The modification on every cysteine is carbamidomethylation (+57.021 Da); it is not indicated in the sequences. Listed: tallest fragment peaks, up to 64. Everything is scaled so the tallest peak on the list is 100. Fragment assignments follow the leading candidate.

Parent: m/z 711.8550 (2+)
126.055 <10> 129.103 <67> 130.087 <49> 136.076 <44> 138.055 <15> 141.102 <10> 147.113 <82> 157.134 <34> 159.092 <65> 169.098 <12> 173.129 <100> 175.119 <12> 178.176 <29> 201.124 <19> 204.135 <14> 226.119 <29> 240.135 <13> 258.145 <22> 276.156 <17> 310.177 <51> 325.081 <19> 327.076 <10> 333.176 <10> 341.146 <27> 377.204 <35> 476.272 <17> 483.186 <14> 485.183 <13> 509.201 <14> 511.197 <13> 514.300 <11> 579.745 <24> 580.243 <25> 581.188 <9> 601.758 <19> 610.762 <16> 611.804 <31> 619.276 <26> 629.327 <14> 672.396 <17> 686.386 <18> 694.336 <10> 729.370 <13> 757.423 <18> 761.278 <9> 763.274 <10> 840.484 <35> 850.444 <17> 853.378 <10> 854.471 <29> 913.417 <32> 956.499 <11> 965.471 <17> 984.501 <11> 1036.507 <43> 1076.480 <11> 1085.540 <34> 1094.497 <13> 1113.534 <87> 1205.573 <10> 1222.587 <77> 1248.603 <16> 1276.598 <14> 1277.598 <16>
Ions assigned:
- y1 +K, 147.113
- y2 +Y, 310.177
- y6, 694.336
- y7 +R, 850.444
- y8 +D, 965.471
- y9 +A, 1036.507
- y10 +W, 1222.587
- y10++, 611.804
- b2 +SI, 201.124
- b6, 729.370
- b10, 1113.534
- b11 +Y, 1276.598
- y1-H2O, 129.103
- y1-NH3, 130.087
- a2, 173.129
- a10, 1085.540
- a11, 1248.603
- Imm-Y, 136.076
- Imm-W, 159.092
- b11 M+1, 1277.598
ID: SIWADRPSAEYK (0.99)
Mods: none | Calculated monoisotopic mass: 1421.6939 Da | Precursor mass error: +1.1 ppm | Cleavages seen: 7 of 11 | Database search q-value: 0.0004 | Termini: one end was not made by the enzyme | Residues whose order the peaks leave open: S1-I2, P7-E10

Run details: Cleavage enzyme: trypsin. Acquisition: HCD on Orbitrap Fusion Lumos.